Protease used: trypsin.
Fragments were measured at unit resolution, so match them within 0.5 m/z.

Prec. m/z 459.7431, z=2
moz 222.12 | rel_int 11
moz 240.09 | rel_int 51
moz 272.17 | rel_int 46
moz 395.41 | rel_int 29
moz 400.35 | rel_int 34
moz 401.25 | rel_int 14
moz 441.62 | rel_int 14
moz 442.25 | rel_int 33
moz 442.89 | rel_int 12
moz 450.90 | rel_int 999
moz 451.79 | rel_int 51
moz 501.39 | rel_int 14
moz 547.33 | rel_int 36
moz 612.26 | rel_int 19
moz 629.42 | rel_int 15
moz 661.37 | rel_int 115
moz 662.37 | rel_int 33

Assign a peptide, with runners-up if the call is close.
EKNFQPR - near certain

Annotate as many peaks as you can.
240.09 b2-H2O
272.17 y2
395.41 y6++
400.35 y3
450.90 parent-H2O++
547.33 y4
661.37 y5
662.37 y5 isotope